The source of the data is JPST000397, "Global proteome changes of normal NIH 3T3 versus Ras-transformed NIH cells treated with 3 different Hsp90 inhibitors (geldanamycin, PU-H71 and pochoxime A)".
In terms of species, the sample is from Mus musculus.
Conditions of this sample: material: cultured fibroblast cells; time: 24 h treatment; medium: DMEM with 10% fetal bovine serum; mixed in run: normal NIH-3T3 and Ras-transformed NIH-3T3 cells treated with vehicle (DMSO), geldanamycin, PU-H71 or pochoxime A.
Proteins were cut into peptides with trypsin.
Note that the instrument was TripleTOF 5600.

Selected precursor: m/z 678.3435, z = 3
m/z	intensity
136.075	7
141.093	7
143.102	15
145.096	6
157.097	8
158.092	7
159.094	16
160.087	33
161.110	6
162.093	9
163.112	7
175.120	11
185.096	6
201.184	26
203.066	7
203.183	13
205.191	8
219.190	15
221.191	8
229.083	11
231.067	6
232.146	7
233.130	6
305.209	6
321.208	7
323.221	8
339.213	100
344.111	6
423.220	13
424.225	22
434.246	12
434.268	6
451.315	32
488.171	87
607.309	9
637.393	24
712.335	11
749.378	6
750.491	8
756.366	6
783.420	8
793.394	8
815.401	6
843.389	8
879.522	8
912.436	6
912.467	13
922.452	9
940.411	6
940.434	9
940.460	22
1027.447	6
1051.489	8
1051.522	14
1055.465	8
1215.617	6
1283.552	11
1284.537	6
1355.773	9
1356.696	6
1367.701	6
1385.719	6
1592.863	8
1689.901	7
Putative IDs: {"(+42.01)-ADDPSAADRNVEIWK(+304.21)": 0.99}
Formula: C81[13C]7H137N24[15N]O30
Monoisotopic mass: 2032.0168 Da
Precursor mass error: -4.0 ppm
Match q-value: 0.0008
Taxon: Mus musculus
Order not fixed by the main ion series: A1-D2, S5-V11
Annotation:
* 159.094 = imm(W)
* 229.083 = b2
* 305.209 = whole tag
* 344.111 = b3
* 451.315 = y1
* 637.393 = y2
* 750.491 = y3
* 879.522 = y4
* 1283.552 = b12
* 1592.863 = y11
* 1689.901 = y12